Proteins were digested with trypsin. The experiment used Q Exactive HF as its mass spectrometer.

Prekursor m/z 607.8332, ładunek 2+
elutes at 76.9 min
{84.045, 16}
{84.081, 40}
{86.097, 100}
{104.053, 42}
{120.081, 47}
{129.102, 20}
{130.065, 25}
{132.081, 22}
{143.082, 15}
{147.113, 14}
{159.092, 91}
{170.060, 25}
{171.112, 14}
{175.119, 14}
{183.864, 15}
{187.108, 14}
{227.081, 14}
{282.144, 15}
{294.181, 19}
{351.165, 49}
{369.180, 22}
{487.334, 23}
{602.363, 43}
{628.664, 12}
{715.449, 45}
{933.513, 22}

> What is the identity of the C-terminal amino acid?
Lysine (K)

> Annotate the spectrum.
147.113 -> y1, 487.334 -> y4, 602.363 -> y5, 715.449 -> y6, 933.513 -> y8, 282.144 -> b3, 369.180 -> b4, 129.102 -> y1-H2O, 351.165 -> b4-H2O, 84.045 -> a1, 171.112 -> int(AV), 187.108 -> int(VS), 84.081 -> immonium K-NH3, 86.097 -> immonium L/I, 104.053 -> immonium M

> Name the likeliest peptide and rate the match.
(-17.03)-QAVSMIDAIRK - 99%

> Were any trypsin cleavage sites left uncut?
Missed cleavage count: 1; located after R10.

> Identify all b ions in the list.
b3 and b4.